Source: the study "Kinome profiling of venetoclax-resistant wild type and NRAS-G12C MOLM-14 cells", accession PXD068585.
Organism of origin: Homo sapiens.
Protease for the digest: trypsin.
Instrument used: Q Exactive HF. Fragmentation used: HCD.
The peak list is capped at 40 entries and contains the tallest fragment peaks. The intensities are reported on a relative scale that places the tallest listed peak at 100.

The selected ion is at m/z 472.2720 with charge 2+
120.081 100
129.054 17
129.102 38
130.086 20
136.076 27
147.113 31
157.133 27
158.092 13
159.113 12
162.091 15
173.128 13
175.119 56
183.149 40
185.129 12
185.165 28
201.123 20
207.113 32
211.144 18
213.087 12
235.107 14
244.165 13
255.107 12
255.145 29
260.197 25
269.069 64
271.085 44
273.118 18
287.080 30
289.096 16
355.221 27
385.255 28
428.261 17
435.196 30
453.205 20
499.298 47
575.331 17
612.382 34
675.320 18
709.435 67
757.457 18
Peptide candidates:
1) FSPLNPIR - 0.99
Monoisotopic mass: 942.5287 Da
Mass error: +0.8 ppm
Explained intensity: 37%
Bonds covered: 5 of 7
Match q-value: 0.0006
From protein: Heterogeneous nuclear ribonucleoprotein H3 (HNRNPH3, P31942)
Protein positions: 215-222
Organism: Homo sapiens
Observed mass: 942.529 Da
Order taken from the database: F1-S2, P6-I7
Ion assignments:
120.081 100 immonium F
129.054 17 unknown
129.102 38 unknown
130.086 20 unknown
136.076 27 unknown
147.113 31 unknown
157.133 27 unknown
158.092 13 y1-NH3
159.113 12 unknown
162.091 15 unknown
173.128 13 unknown
175.119 56 y1
183.149 40 unknown
185.129 12 unknown
185.165 28 unknown
201.123 20 unknown
207.113 32 a2
211.144 18 unknown
213.087 12 unknown
235.107 14 b2
244.165 13 unknown
255.107 12 unknown
255.145 29 unknown
260.197 25 unknown
269.069 64 unknown
271.085 44 unknown
273.118 18 unknown
287.080 30 unknown
289.096 16 unknown
355.221 27 y6 2+
385.255 28 y3
428.261 17 unknown
435.196 30 unknown
453.205 20 unknown
499.298 47 y4
575.331 17 unknown
612.382 34 y5
675.320 18 unknown
709.435 67 y6
757.457 18 unknown